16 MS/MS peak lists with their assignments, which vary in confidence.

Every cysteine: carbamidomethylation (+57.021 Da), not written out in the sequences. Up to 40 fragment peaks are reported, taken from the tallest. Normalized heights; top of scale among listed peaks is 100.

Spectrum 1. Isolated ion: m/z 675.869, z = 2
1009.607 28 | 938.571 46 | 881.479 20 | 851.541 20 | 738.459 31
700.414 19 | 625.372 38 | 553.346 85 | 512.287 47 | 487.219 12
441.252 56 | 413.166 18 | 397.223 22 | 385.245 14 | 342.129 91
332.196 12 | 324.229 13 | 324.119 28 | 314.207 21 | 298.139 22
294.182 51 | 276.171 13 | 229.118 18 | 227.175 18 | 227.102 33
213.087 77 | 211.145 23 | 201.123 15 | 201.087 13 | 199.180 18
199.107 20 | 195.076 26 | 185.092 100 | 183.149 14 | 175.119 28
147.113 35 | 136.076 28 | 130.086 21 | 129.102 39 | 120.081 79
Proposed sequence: DPEASLILAFFK
Estimated confidence: 0.99
Peak annotations: 185.092 a2+, 342.129 b3+, 120.081 imm(F), 213.087 b2+, 441.252 y3+, 294.182 y2+, 512.287 y4+, 938.571 y8+, 129.102 y1-H2O+, 625.372 y5+, 147.113 y1+, 227.102 PE internal, 738.459 y6+, 324.119 b3-H2O+, 1009.607 y9+, 195.076 b2-H2O+, 298.139 PEA internal, 314.207 SLI internal, 130.086 y1-NH3+, 199.107 PE-CO internal, 851.541 y7+, 227.175 LI internal, 199.180 LI-CO internal, 413.166 b4+, 201.123 SL internal, 385.245 ASLI internal, 201.087 EA internal, 276.171 y2-H2O+, 332.196 LAF internal

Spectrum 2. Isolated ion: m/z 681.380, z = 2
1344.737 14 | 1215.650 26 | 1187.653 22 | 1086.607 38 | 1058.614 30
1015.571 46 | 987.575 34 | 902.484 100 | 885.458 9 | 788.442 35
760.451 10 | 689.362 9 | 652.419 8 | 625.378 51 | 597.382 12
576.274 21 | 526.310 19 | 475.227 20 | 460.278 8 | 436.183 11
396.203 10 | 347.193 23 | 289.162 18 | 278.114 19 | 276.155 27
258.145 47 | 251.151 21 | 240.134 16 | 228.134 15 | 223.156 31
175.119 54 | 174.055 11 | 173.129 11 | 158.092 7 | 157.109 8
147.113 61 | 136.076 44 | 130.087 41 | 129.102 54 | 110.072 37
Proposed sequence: RQLQVYNLAEK
Estimated confidence: 0.99
Peak annotations: 902.484 b7+, 147.113 y1+, 129.102 y1-H2O+, 625.378 b5+, 258.145 y2-H2O+, 1015.571 b8+, 136.076 imm(Y), 130.087 y1-NH3+, 1086.607 b9+, 788.442 b6+, 987.575 a8+, 1058.614 a9+, 276.155 y2+, 1215.650 b10+, 347.193 y3+, 1187.653 y10-H2O+, 526.310 b4+, 278.114 YN internal, 228.134 QV internal, 597.382 a5+, 760.451 a6+, 885.458 b7-NH3+, 460.278 y4+

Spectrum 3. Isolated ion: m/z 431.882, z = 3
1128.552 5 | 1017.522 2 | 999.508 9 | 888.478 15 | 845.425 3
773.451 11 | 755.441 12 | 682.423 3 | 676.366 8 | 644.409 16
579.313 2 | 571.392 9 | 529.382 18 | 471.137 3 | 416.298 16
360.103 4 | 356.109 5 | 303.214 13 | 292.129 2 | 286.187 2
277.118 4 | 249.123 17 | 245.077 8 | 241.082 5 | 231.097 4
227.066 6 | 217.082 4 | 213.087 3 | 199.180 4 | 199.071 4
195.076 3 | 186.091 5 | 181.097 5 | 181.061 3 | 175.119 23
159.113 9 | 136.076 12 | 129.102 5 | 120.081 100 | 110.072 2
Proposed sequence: FEEDEDLLKR
Estimated confidence: 0.99
Peak annotations: 120.081 imm(F), 175.119 y1+, 529.382 y4+, 249.123 a2+, 416.298 y3+, 644.409 y5+, 888.478 y7+, 303.214 y2+, 755.441 y6-H2O+, 773.451 y6+, 999.508 y8-H2O+, 245.077 ED internal, 227.066 ED-H2O internal, 1128.552 y9-H2O+, 360.103 DED internal, 277.118 b2+, 217.082 ED-CO internal, 286.187 y2-NH3+, 1017.522 y8+

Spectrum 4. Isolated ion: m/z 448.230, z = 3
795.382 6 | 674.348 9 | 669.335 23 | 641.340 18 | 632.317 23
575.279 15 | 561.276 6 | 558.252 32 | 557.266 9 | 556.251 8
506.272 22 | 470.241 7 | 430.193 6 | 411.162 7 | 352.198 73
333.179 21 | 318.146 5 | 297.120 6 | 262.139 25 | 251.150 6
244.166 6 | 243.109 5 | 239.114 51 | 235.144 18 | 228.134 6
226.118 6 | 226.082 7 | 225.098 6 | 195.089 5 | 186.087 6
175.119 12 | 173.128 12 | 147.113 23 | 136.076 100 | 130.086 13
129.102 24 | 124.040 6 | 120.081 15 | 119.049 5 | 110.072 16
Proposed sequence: THLPGYVQNADK
Estimated confidence: 0.99
Peak annotations: 136.076 imm(Y), 352.198 b3+, 239.114 b2+, 558.252 y5-NH3+, 262.139 y2+, 129.102 y1-H2O+, 147.113 y1+, 669.335 b6+, 506.272 b5+, 333.179 y3+, 641.340 a6+, 110.072 imm(H), 575.279 y5+, 130.086 y1-NH3+, 674.348 y6+, 557.266 y5-H2O+, 430.193 y4-NH3+, 186.087 NA internal, 228.134 VQ internal, 251.150 HL internal, 318.146 PGY internal, 243.109 QN internal

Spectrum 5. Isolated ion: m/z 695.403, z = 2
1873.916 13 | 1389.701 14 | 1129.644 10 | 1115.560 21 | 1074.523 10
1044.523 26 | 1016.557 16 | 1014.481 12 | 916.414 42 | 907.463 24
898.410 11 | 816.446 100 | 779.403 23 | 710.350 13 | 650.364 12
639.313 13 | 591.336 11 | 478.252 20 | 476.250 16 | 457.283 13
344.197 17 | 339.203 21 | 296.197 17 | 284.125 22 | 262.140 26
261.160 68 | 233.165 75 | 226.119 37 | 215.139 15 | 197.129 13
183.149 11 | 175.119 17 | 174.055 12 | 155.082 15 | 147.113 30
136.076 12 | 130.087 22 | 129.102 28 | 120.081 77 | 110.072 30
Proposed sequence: LFITVPQITTEK
Estimated confidence: 0.99
Peak annotations: 816.446 y7+, 120.081 imm(F), 233.165 a2+, 261.160 b2+, 226.119 PQ internal, 147.113 y1+, 129.102 y1-H2O+, 130.087 y1-NH3+, 339.203 PQI internal, 478.252 y4+, 1016.557 y9+, 215.139 IT internal, 457.283 b4-H2O+, 197.129 VP internal, 591.336 y5+, 1129.644 y10+

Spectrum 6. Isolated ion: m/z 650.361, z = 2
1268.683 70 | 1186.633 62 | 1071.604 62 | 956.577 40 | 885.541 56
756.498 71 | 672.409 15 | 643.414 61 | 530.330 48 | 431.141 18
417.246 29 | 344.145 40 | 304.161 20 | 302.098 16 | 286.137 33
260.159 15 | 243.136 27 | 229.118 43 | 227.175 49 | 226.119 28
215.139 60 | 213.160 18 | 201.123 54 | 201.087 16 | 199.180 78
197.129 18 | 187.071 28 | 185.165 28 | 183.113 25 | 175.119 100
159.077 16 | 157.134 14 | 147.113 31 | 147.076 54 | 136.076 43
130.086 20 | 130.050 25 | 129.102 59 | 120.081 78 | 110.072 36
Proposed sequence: IDDAELLLIER
Estimated confidence: 0.99
Peak annotations: 175.119 y1+, 199.180 LL-CO internal, 756.498 y6+, 1186.633 y10+, 1071.604 y9+, 643.414 y5+, 215.139 EL-CO internal, 885.541 y7+, 201.123 a2+, 227.175 LL internal, 530.330 y4+, 229.118 b2+, 956.577 y8+, 344.145 b3+, 417.246 y3+, 187.071 DA internal, 243.136 EL internal, 304.161 y2+, 431.141 DDAE internal, 201.087 AE internal, 159.077 DA-CO internal, 302.098 DDA internal

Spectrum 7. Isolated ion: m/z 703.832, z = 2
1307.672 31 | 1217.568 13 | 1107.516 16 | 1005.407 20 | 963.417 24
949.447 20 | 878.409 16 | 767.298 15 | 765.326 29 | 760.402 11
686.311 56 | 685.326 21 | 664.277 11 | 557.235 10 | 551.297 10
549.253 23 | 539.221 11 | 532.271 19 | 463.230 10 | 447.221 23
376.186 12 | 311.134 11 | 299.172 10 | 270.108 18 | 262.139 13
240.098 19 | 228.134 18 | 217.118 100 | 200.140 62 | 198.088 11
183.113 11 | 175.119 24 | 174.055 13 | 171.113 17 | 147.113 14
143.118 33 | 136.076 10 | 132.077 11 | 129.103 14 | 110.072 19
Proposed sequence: NLPVHEEQQDPT
Estimated confidence: 0.50
Peak annotations: 217.118 y2+, 200.140 a2+, 110.072 imm(H), 228.134 b2+, 463.230 PVHE internal

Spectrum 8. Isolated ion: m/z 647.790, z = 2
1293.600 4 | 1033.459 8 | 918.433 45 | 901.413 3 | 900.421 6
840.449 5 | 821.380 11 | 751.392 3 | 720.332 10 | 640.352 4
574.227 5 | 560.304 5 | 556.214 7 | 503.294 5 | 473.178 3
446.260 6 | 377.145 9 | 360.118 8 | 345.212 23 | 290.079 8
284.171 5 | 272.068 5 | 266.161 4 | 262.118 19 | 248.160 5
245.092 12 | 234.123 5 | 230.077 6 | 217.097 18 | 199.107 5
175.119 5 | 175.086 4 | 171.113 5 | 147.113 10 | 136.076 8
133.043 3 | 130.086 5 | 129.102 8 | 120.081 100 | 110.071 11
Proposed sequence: FNDPTCNTPTK
Estimated confidence: 0.99
Peak annotations: 120.081 imm(F), 918.433 y8+, 345.212 y3+, 262.118 b2+, 245.092 b2-NH3+, 821.380 y7+, 147.113 y1+, 720.332 y6+, 377.145 b3+, 1033.459 y9+, 360.118 b3-NH3+, 129.102 y1-H2O+, 446.260 y4+, 230.077 ND internal, 900.421 y8-H2O+, 199.107 PT internal, 248.160 y2+, 130.086 y1-NH3+, 234.123 a2+, 560.304 y5+, 171.113 PT-CO internal, 574.227 PTCNT internal, 133.043 imm(C(cam)), 473.178 PTCN internal, 901.413 y8-NH3+

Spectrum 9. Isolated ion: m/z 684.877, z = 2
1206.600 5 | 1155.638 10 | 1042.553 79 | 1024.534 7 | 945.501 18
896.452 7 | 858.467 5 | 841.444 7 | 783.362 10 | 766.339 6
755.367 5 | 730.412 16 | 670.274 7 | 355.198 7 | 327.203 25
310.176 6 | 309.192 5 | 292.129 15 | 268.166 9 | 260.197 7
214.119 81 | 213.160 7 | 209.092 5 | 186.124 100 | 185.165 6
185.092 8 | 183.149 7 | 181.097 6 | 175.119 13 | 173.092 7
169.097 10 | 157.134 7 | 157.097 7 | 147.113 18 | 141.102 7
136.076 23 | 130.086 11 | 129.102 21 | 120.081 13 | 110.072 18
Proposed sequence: NVLPSQGGNELLK
Estimated confidence: 0.99
Peak annotations: 186.124 a2+, 214.119 b2+, 1042.553 y10+, 327.203 b3+, 129.102 y1-H2O+, 147.113 y1+, 945.501 y9+, 730.412 y7+, 130.086 y1-NH3+, 1155.638 y11+, 185.092 PS internal, 841.444 y8-NH3+, 157.097 PS-CO internal, 1024.534 y10-H2O+, 260.197 y2+, 213.160 VL internal, 185.165 VL-CO internal, 310.176 b3-NH3+, 309.192 b3-H2O+, 858.467 y8+

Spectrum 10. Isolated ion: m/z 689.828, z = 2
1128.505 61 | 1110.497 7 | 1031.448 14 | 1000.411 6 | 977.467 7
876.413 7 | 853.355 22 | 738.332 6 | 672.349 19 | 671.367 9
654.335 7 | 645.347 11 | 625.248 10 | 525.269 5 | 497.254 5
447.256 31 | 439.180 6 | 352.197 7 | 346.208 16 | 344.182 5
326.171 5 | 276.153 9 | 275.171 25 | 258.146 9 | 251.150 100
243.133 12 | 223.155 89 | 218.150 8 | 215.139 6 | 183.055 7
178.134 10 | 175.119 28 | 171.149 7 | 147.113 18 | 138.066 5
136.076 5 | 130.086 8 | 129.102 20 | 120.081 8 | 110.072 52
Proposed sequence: HLPPEDGEIDEK
Estimated confidence: 0.90
Peak annotations: 251.150 b2+, 223.155 a2+, 1128.505 y10+, 110.072 imm(H), 129.102 y1-H2O+, 147.113 y1+, 1031.448 y9+, 243.133 EI internal, 625.248 PPEDGE internal, 258.146 y2-H2O+, 276.153 y2+, 130.086 y1-NH3+, 1110.497 y10-H2O+, 215.139 EI-CO internal, 439.180 PPED internal

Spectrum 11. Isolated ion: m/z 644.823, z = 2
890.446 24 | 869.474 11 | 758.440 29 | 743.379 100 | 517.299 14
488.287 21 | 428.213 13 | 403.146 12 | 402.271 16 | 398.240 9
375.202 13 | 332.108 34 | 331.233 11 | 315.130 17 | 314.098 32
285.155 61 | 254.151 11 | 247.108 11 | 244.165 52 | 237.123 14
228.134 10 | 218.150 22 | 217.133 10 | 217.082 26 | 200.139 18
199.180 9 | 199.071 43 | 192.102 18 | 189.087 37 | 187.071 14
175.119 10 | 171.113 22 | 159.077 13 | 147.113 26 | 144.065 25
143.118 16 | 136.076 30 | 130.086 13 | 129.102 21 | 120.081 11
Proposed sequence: DTDAQLQDALAK
Estimated confidence: 0.99
Peak annotations: 199.071 b2-H2O+, 189.087 a2+, 332.108 b3+, 314.098 b3-H2O+, 758.440 y7+, 217.082 b2+, 147.113 y1+, 218.150 y2+, 129.102 y1-H2O+, 200.139 y2-H2O+, 315.130 DAQ internal, 402.271 y4+, 517.299 y5+, 130.086 y1-NH3+, 428.213 DAQL internal, 403.146 b4+, 869.474 y8-NH3+, 331.233 y3+

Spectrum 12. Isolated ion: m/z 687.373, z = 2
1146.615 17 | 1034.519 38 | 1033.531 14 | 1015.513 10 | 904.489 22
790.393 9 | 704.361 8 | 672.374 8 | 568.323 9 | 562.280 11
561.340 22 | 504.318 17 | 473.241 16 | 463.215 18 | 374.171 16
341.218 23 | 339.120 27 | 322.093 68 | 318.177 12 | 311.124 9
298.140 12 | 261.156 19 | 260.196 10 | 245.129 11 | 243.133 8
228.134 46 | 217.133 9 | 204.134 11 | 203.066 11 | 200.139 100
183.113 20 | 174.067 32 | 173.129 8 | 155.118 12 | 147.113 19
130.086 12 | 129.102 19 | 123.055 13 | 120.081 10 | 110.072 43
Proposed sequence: NLLESQQGPFLK
Estimated confidence: 0.99
Peak annotations: 200.139 a2+, 228.134 b2+, 341.218 b3+, 561.340 y5+, 904.489 y8+, 129.102 y1-H2O+, 147.113 y1+, 1146.615 y10+, 504.318 y4+, 1033.531 y9+, 130.086 y1-NH3+, 245.129 PF internal, 120.081 imm(F), 1015.513 y9-H2O+, 260.196 y2+, 217.133 PF-CO internal, 672.374 y6-NH3+, 243.133 LE internal

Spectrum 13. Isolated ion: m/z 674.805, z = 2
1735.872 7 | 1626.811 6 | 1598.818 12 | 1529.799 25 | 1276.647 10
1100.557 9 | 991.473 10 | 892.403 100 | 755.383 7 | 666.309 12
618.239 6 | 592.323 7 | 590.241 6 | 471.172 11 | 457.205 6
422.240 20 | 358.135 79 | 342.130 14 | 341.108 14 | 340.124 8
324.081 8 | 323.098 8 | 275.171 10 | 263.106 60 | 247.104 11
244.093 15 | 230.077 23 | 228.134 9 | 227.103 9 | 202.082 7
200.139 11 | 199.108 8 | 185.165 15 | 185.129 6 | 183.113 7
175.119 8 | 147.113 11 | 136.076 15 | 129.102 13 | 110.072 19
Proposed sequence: NDQVPEDEFGAK
Estimated confidence: 0.99
Peak annotations: 892.403 y8+, 358.135 b3+, 230.077 b2+, 422.240 y4+, 244.093 DQ internal, 342.130 PED internal, 341.108 b3-NH3+, 129.102 y1-H2O+, 666.309 y6+, 471.172 PEDE internal, 200.139 y2-H2O+, 147.113 y1+, 275.171 y3+, 991.473 y9+, 228.134 QV internal, 227.103 PE internal, 199.108 PE-CO internal, 340.124 b3-H2O+, 202.082 a2+, 457.205 b4+, 618.239 PEDEF internal

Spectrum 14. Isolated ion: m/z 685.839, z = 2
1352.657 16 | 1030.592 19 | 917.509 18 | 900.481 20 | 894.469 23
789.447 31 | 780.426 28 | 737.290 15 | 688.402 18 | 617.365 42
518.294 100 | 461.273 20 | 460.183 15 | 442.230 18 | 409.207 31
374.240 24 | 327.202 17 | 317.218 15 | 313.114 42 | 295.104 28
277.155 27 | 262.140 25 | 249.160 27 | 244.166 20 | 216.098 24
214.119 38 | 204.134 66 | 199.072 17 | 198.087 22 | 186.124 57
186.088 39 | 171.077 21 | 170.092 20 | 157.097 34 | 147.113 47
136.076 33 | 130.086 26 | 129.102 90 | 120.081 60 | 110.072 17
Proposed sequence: QSNFNYVGSGLGK
Estimated confidence: 0.99
Peak annotations: 518.294 y6+, 129.102 y1-H2O+, 204.134 y2+, 120.081 imm(F), 186.124 y2-H2O+, 147.113 y1+, 313.114 b3-NH3+, 617.365 y7+, 157.097 VG internal, 136.076 imm(Y), 780.426 y8+, 130.086 y1-NH3+, 374.240 y4+, 216.098 b2+, 894.469 y9+, 198.087 b2-H2O+, 461.273 y5+, 199.072 b2-NH3+, 737.290 b6-NH3+, 317.218 y3+, 460.183 b4-NH3+

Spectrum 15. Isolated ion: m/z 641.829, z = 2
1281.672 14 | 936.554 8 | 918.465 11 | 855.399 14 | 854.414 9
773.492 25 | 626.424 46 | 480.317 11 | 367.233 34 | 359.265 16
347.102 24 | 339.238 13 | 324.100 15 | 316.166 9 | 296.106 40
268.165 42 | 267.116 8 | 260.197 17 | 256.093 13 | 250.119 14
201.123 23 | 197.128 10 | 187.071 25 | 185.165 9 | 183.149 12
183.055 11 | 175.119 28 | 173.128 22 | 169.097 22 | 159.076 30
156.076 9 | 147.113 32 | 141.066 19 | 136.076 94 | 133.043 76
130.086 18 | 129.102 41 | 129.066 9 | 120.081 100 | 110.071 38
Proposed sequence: GECYFPAVVLK
Estimated confidence: 0.99
Peak annotations: 120.081 imm(F), 136.076 imm(Y), 133.043 imm(C(cam)), 626.424 y6+, 268.165 PAV internal, 129.102 y1-H2O+, 296.106 CY-CO internal, 367.233 PAVV internal, 147.113 y1+, 159.076 a2+, 773.492 y7+, 187.071 b2+, 347.102 b3+, 169.097 PA internal, 130.086 y1-NH3+, 260.197 y2+, 359.265 y3+, 324.100 CY internal, 480.317 PAVVL internal, 316.166 FPA internal, 936.554 y8+

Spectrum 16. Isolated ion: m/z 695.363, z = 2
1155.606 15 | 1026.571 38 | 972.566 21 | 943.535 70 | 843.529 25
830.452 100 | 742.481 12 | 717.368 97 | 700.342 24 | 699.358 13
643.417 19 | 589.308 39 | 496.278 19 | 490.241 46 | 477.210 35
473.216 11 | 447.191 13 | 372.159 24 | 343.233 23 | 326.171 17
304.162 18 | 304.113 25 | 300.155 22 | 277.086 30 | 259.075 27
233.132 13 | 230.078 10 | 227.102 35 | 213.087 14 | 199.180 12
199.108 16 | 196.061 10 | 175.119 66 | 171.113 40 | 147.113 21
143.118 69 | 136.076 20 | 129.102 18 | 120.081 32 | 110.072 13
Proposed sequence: GLEM[+15.9949]LIQVWER
Estimated confidence: 0.99
Peak annotations: 830.452 y6+, 717.368 y5+, 943.535 y7+, 143.118 a2+, 175.119 y1+, 490.241 y3+, 171.113 b2+, 589.308 y4+, 1026.571 y8-CH4SO+, 277.086 EM[+15.9949] internal, 259.075 EM[+15.9949]-H2O internal, 700.342 y5-NH3+, 300.155 b3+, 496.278 b5-CH4SO+, 304.162 y2+, 447.191 b4+, 699.358 y5-H2O+, 473.216 y3-NH3+

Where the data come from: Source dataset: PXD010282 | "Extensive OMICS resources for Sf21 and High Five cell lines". Species in the dataset: Spodoptera frugiperda and Trichoplusia ni. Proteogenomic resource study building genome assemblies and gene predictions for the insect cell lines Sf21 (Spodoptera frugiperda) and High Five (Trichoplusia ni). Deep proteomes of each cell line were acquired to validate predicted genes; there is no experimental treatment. The enzyme used for digestion was trypsin. The peak lists were processed by MaxQuant, which moves fragments of known charge to their 1+ m/z.